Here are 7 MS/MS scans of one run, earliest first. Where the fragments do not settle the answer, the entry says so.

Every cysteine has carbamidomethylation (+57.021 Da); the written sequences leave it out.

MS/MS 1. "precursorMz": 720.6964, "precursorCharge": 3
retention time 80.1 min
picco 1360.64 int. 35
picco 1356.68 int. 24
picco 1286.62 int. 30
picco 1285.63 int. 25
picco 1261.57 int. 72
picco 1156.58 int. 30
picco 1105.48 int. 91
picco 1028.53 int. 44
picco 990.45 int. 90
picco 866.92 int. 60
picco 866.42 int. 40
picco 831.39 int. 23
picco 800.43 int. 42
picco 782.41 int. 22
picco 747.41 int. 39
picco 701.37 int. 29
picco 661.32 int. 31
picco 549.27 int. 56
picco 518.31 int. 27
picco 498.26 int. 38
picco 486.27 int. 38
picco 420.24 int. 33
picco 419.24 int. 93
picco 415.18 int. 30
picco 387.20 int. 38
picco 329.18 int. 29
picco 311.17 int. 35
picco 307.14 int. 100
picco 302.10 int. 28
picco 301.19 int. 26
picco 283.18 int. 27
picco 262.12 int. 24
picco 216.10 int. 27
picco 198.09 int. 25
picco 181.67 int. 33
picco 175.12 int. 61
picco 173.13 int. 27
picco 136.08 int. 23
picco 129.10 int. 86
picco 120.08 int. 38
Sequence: EGKPAFAVVGVDGGNTYWHR
Match confidence: 90%
What each peak is:
picco 1360.64 int. 35 <y12>
picco 1356.68 int. 24 <?>
picco 1286.62 int. 30 <?>
picco 1285.63 int. 25 <?>
picco 1261.57 int. 72 <y11>
picco 1156.58 int. 30 <?>
picco 1105.48 int. 91 <y9>
picco 1028.53 int. 44 <?>
picco 990.45 int. 90 <y8>
picco 866.92 int. 60 <?>
picco 866.42 int. 40 <y16-NH3²⁺>
picco 831.39 int. 23 <?>
picco 800.43 int. 42 <b8>
picco 782.41 int. 22 <b8-H2O>
picco 747.41 int. 39 <?>
picco 701.37 int. 29 <b7>
picco 661.32 int. 31 <y4>
picco 549.27 int. 56 <?>
picco 518.31 int. 27 <?>
picco 498.26 int. 38 <y3>
picco 486.27 int. 38 <internal PAFAV>
picco 420.24 int. 33 <?>
picco 419.24 int. 93 <?>
picco 415.18 int. 30 <?>
picco 387.20 int. 38 <?>
picco 329.18 int. 29 <?>
picco 311.17 int. 35 <?>
picco 307.14 int. 100 <?>
picco 302.10 int. 28 <?>
picco 301.19 int. 26 <?>
picco 283.18 int. 27 <internal GKP>
picco 262.12 int. 24 <?>
picco 216.10 int. 27 <?>
picco 198.09 int. 25 <?>
picco 181.67 int. 33 <?>
picco 175.12 int. 61 <y1>
picco 173.13 int. 27 <?>
picco 136.08 int. 23 <Y immonium>
picco 129.10 int. 86 <?>
picco 120.08 int. 38 <F immonium>

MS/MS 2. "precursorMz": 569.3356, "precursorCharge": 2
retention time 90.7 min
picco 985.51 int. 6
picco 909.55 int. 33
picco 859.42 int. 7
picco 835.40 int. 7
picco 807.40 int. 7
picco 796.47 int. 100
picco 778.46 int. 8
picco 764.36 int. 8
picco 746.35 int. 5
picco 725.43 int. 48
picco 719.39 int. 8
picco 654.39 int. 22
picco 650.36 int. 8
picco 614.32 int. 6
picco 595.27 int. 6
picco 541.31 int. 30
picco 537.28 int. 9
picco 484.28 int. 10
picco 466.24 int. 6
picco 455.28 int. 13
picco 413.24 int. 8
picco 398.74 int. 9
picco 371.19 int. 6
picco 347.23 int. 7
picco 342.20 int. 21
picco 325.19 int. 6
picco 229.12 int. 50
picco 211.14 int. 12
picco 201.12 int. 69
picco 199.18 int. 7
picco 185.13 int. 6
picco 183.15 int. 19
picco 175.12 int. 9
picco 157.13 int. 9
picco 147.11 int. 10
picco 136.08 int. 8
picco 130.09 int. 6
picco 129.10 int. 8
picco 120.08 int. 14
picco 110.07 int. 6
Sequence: DLIAALGHSLK
Match confidence: 99%
What each peak is:
picco 985.51 int. 6 <?>
picco 909.55 int. 33 <y9>
picco 859.42 int. 7 <?>
picco 835.40 int. 7 <?>
picco 807.40 int. 7 <?>
picco 796.47 int. 100 <y8>
picco 778.46 int. 8 <y8-H2O>
picco 764.36 int. 8 <?>
picco 746.35 int. 5 <?>
picco 725.43 int. 48 <y7>
picco 719.39 int. 8 <?>
picco 654.39 int. 22 <?>
picco 650.36 int. 8 <?>
picco 614.32 int. 6 <?>
picco 595.27 int. 6 <?>
picco 541.31 int. 30 <y5>
picco 537.28 int. 9 <?>
picco 484.28 int. 10 <b5>
picco 466.24 int. 6 <?>
picco 455.28 int. 13 <y9²⁺>
picco 413.24 int. 8 <b4>
picco 398.74 int. 9 <y8²⁺>
picco 371.19 int. 6 <?>
picco 347.23 int. 7 <y3>
picco 342.20 int. 21 <b3>
picco 325.19 int. 6 <?>
picco 229.12 int. 50 <b2>
picco 211.14 int. 12 <?>
picco 201.12 int. 69 <a2>
picco 199.18 int. 7 <?>
picco 185.13 int. 6 <internal IA>
picco 183.15 int. 19 <?>
picco 175.12 int. 9 <?>
picco 157.13 int. 9 <internal IA-CO>
picco 147.11 int. 10 <y1>
picco 136.08 int. 8 <?>
picco 130.09 int. 6 <y1-NH3>
picco 129.10 int. 8 <y1-H2O>
picco 120.08 int. 14 <?>
picco 110.07 int. 6 <H immonium>

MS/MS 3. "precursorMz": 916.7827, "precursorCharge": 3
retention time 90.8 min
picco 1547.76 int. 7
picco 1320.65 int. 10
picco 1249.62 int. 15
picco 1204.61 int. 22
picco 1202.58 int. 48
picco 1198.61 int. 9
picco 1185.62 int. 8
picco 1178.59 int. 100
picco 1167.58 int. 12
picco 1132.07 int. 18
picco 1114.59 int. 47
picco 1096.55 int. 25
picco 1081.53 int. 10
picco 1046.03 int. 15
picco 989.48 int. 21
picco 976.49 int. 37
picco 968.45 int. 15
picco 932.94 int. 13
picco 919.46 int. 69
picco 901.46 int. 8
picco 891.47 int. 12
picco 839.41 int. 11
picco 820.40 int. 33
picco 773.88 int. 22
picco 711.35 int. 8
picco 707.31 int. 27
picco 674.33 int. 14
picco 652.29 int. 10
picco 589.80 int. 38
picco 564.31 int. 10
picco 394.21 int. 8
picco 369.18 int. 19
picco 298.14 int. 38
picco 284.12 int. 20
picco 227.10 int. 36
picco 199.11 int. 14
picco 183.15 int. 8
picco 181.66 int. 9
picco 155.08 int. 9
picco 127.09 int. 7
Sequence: THGAGPADLVGTEPEAAPLEQM(ox)GLGWK
Match confidence: 60%
What each peak is:
picco 1547.76 int. 7 <?>
picco 1320.65 int. 10 <?>
picco 1249.62 int. 15 <?>
picco 1204.61 int. 22 <?>
picco 1202.58 int. 48 <?>
picco 1198.61 int. 9 <?>
picco 1185.62 int. 8 <?>
picco 1178.59 int. 100 <?>
picco 1167.58 int. 12 <?>
picco 1132.07 int. 18 <?>
picco 1114.59 int. 47 <?>
picco 1096.55 int. 25 <?>
picco 1081.53 int. 10 <?>
picco 1046.03 int. 15 <?>
picco 989.48 int. 21 <?>
picco 976.49 int. 37 <b11>
picco 968.45 int. 15 <?>
picco 932.94 int. 13 <?>
picco 919.46 int. 69 <b10>
picco 901.46 int. 8 <b10-H2O>
picco 891.47 int. 12 <a10>
picco 839.41 int. 11 <?>
picco 820.40 int. 33 <b9>
picco 773.88 int. 22 <?>
picco 711.35 int. 8 <?>
picco 707.31 int. 27 <b8>
picco 674.33 int. 14 <?>
picco 652.29 int. 10 <?>
picco 589.80 int. 38 <?>
picco 564.31 int. 10 <?>
picco 394.21 int. 8 <?>
picco 369.18 int. 19 <internal PEAA>
picco 298.14 int. 38 <internal PEA>
picco 284.12 int. 20 <internal PAD>
picco 227.10 int. 36 <?>
picco 199.11 int. 14 <?>
picco 183.15 int. 8 <?>
picco 181.66 int. 9 <?>
picco 155.08 int. 9 <?>
picco 127.09 int. 7 <?>

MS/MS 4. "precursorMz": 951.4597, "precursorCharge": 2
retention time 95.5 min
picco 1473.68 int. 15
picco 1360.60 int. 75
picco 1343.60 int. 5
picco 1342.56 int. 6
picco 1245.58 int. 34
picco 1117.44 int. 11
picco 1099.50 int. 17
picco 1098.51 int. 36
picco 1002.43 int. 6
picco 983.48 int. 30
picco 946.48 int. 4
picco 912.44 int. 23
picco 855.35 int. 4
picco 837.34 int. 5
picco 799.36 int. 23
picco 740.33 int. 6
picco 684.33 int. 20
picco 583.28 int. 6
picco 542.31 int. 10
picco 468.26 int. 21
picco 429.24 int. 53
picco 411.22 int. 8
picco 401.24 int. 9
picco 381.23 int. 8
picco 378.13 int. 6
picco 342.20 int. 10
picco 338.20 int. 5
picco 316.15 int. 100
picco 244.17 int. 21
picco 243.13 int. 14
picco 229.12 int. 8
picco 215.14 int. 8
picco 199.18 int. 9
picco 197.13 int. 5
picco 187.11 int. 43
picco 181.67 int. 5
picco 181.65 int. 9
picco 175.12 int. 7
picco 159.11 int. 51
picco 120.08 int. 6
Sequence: SVELIDFDALDTDSHPK
Match confidence: 99%
What each peak is:
picco 1473.68 int. 15 <y13>
picco 1360.60 int. 75 <y12>
picco 1343.60 int. 5 <?>
picco 1342.56 int. 6 <?>
picco 1245.58 int. 34 <y11>
picco 1117.44 int. 11 <?>
picco 1099.50 int. 17 <?>
picco 1098.51 int. 36 <y10>
picco 1002.43 int. 6 <?>
picco 983.48 int. 30 <y9>
picco 946.48 int. 4 <?>
picco 912.44 int. 23 <y8>
picco 855.35 int. 4 <?>
picco 837.34 int. 5 <?>
picco 799.36 int. 23 <y7>
picco 740.33 int. 6 <?>
picco 684.33 int. 20 <y6>
picco 583.28 int. 6 <y5>
picco 542.31 int. 10 <b5>
picco 468.26 int. 21 <y4>
picco 429.24 int. 53 <b4>
picco 411.22 int. 8 <b4-H2O>
picco 401.24 int. 9 <a4>
picco 381.23 int. 8 <y3>
picco 378.13 int. 6 <internal DFD>
picco 342.20 int. 10 <internal VEL>
picco 338.20 int. 5 <?>
picco 316.15 int. 100 <b3>
picco 244.17 int. 21 <y2>
picco 243.13 int. 14 <internal EL>
picco 229.12 int. 8 <internal VE>
picco 215.14 int. 8 <internal EL-CO>
picco 199.18 int. 9 <?>
picco 197.13 int. 5 <?>
picco 187.11 int. 43 <b2>
picco 181.67 int. 5 <?>
picco 181.65 int. 9 <?>
picco 175.12 int. 7 <?>
picco 159.11 int. 51 <a2>
picco 120.08 int. 6 <F immonium>

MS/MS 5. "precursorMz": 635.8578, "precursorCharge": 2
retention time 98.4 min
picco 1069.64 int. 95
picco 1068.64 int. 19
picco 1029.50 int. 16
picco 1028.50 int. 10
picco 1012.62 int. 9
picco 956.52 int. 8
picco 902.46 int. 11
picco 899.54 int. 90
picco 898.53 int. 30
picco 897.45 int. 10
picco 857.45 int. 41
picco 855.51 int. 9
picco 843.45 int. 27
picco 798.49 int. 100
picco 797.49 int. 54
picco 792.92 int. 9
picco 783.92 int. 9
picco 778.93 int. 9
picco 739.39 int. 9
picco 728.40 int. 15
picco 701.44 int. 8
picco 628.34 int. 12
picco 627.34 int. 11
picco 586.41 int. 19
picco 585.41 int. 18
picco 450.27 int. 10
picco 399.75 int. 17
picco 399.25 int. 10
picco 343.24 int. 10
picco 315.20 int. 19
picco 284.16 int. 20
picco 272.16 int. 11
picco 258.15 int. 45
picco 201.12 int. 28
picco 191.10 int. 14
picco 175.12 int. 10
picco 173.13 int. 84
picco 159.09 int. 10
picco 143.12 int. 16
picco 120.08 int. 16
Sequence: MNELLEILPAK
Match confidence: 60%
What each peak is:
picco 1069.64 int. 95 <?>
picco 1068.64 int. 19 <?>
picco 1029.50 int. 16 <?>
picco 1028.50 int. 10 <?>
picco 1012.62 int. 9 <?>
picco 956.52 int. 8 <b8>
picco 902.46 int. 11 <?>
picco 899.54 int. 90 <?>
picco 898.53 int. 30 <?>
picco 897.45 int. 10 <?>
picco 857.45 int. 41 <?>
picco 855.51 int. 9 <?>
picco 843.45 int. 27 <?>
picco 798.49 int. 100 <?>
picco 797.49 int. 54 <?>
picco 792.92 int. 9 <?>
picco 783.92 int. 9 <?>
picco 778.93 int. 9 <?>
picco 739.39 int. 9 <?>
picco 728.40 int. 15 <?>
picco 701.44 int. 8 <?>
picco 628.34 int. 12 <?>
picco 627.34 int. 11 <precursor-NH3²⁺>
picco 586.41 int. 19 <?>
picco 585.41 int. 18 <?>
picco 450.27 int. 10 <?>
picco 399.75 int. 17 <?>
picco 399.25 int. 10 <?>
picco 343.24 int. 10 <?>
picco 315.20 int. 19 <y3>
picco 284.16 int. 20 <?>
picco 272.16 int. 11 <?>
picco 258.15 int. 45 <?>
picco 201.12 int. 28 <y2-NH3>
picco 191.10 int. 14 <?>
picco 175.12 int. 10 <?>
picco 173.13 int. 84 <?>
picco 159.09 int. 10 <?>
picco 143.12 int. 16 <?>
picco 120.08 int. 16 <?>
Apparently also in the isolation window: SIGITPDALILR, 2+, precursor 634.88. Ions: 175.12 is y1 | 258.15 is b3 | 585.41 is y5 | 797.49 is y7 | 1068.64 is y10

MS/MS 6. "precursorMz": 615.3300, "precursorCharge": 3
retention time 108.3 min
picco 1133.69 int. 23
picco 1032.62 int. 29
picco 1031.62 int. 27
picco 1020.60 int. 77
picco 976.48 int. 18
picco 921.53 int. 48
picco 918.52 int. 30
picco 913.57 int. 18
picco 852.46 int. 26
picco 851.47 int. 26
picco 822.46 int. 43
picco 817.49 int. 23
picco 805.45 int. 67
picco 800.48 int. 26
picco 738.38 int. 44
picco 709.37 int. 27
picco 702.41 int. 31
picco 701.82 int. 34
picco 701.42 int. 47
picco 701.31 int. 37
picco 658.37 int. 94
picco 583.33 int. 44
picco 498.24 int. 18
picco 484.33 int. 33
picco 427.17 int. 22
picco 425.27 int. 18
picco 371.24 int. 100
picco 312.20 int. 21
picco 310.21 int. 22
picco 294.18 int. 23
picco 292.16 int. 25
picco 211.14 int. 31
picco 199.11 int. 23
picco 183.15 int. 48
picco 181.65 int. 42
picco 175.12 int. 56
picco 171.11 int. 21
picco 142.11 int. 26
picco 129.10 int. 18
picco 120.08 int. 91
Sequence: QMIDDISQLVYLHLR
Match confidence: 90%
What each peak is:
picco 1133.69 int. 23 <?>
picco 1032.62 int. 29 <?>
picco 1031.62 int. 27 <?>
picco 1020.60 int. 77 <?>
picco 976.48 int. 18 <?>
picco 921.53 int. 48 <?>
picco 918.52 int. 30 <?>
picco 913.57 int. 18 <y7>
picco 852.46 int. 26 <?>
picco 851.47 int. 26 <?>
picco 822.46 int. 43 <?>
picco 817.49 int. 23 <?>
picco 805.45 int. 67 <?>
picco 800.48 int. 26 <y6>
picco 738.38 int. 44 <?>
picco 709.37 int. 27 <?>
picco 702.41 int. 31 <?>
picco 701.82 int. 34 <?>
picco 701.42 int. 47 <?>
picco 701.31 int. 37 <?>
picco 658.37 int. 94 <?>
picco 583.33 int. 44 <?>
picco 498.24 int. 18 <?>
picco 484.33 int. 33 <?>
picco 427.17 int. 22 <?>
picco 425.27 int. 18 <y3>
picco 371.24 int. 100 <?>
picco 312.20 int. 21 <?>
picco 310.21 int. 22 <?>
picco 294.18 int. 23 <?>
picco 292.16 int. 25 <?>
picco 211.14 int. 31 <?>
picco 199.11 int. 23 <?>
picco 183.15 int. 48 <?>
picco 181.65 int. 42 <?>
picco 175.12 int. 56 <y1>
picco 171.11 int. 21 <?>
picco 142.11 int. 26 <?>
picco 129.10 int. 18 <?>
picco 120.08 int. 91 <?>

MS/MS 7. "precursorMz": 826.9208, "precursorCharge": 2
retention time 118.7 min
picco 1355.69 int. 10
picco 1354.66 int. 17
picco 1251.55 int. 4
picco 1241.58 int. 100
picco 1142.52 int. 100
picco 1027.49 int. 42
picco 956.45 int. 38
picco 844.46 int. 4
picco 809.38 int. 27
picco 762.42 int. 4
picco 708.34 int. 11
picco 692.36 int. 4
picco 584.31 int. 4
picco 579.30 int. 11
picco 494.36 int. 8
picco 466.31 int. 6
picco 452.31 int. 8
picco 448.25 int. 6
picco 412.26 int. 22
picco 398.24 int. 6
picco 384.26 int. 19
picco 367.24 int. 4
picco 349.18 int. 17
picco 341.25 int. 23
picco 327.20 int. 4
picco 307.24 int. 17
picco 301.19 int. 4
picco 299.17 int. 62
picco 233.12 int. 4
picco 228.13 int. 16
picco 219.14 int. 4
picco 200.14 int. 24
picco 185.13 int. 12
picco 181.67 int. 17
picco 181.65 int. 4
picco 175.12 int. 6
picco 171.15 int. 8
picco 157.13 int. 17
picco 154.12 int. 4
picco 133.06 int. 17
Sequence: ALNIVDAFTEMVSSR
Match confidence: 99%
What each peak is:
picco 1355.69 int. 10 <?>
picco 1354.66 int. 17 <y12>
picco 1251.55 int. 4 <?>
picco 1241.58 int. 100 <y11>
picco 1142.52 int. 100 <y10>
picco 1027.49 int. 42 <y9>
picco 956.45 int. 38 <y8>
picco 844.46 int. 4 <b8>
picco 809.38 int. 27 <y7>
picco 762.42 int. 4 <?>
picco 708.34 int. 11 <y6>
picco 692.36 int. 4 <?>
picco 584.31 int. 4 <?>
picco 579.30 int. 11 <y5>
picco 494.36 int. 8 <?>
picco 466.31 int. 6 <?>
picco 452.31 int. 8 <?>
picco 448.25 int. 6 <y4>
picco 412.26 int. 22 <b4>
picco 398.24 int. 6 <?>
picco 384.26 int. 19 <a4>
picco 367.24 int. 4 <?>
picco 349.18 int. 17 <y3>
picco 341.25 int. 23 <?>
picco 327.20 int. 4 <internal NIV>
picco 307.24 int. 17 <?>
picco 301.19 int. 4 <?>
picco 299.17 int. 62 <b3>
picco 233.12 int. 4 <?>
picco 228.13 int. 16 <internal LN>
picco 219.14 int. 4 <?>
picco 200.14 int. 24 <internal LN-CO>
picco 185.13 int. 12 <b2>
picco 181.67 int. 17 <?>
picco 181.65 int. 4 <?>
picco 175.12 int. 6 <y1>
picco 171.15 int. 8 <?>
picco 157.13 int. 17 <a2>
picco 154.12 int. 4 <?>
picco 133.06 int. 17 <?>

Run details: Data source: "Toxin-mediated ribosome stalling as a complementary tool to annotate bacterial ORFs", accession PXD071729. Sample: Mycobacterium tuberculosis H37Rv. Cultures induced with anhydrotetracycline 36 h, labelled with azidohomoalanine 12 h; newly synthesized proteins captured on alkyne click-chemistry resin, on-column trypsin digestion; label-free LC-MS/MS on Orbitrap Eclipse. The peptides come from proteins digested with trypsin. Instrument: Orbitrap Eclipse.